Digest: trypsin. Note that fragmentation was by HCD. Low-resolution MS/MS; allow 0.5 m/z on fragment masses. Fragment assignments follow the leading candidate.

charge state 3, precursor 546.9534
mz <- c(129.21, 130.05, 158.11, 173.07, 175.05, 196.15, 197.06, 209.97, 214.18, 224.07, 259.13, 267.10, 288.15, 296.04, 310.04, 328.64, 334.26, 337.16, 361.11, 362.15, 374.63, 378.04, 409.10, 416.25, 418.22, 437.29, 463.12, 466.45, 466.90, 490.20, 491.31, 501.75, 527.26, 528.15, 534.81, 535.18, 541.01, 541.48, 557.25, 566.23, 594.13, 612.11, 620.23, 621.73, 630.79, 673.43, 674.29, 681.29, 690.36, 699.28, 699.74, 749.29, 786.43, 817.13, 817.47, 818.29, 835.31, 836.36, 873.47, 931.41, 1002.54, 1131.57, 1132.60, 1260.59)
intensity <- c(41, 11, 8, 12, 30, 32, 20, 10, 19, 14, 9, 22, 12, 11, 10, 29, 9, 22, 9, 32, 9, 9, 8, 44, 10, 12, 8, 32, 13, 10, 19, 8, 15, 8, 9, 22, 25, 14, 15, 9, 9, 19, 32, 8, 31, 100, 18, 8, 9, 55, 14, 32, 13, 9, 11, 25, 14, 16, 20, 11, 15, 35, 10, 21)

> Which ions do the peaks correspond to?
  673.43 y(5)
  699.28 y(11)++
  416.25 y(3)
  1131.57 y(9)
  362.15 b(3)-NH3
  620.23 b(5)-NH3
  466.45 y(11)+++
  630.79 y(10)++
  175.05 y(1)
  541.01 parent-H2O+++
  337.16 y(5)++
  1260.59 y(10)
  873.47 y(7)
  214.18 a(2)
  674.29 y(5) M+1
  836.36 b(7)-NH3
  527.26 y(4)-H2O
  557.25 y(9)-H2O++
  1002.54 y(8)
  224.07 b(2)-H2O
  835.31 b(7)-H2O
  786.43 y(6)
  437.29 y(7)++
  288.15 y(2)
  1132.60 y(9) M+1
  418.22 b(7)-H2O++
  490.20 b(4)-H2O
  378.04 y(9)+++
  361.11 b(3)-H2O
  566.23 y(9)++
  690.36 y(11)-H2O++
  374.63 b(6)-H2O++
  501.75 y(8)++
  158.11 y(1)-NH3

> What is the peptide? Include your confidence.
  QLHEEESLKEQLR | confident

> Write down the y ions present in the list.
y1, y2, y3, y5, y6, y7, y8, y9, y10 and y11.

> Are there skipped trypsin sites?
Number missed: 1, directly after K9.

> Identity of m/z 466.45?
The ion at m/z 466.45 is y(11)+++, corresponding to the last 11 residues (HEEESLKEQLR), charge 3+.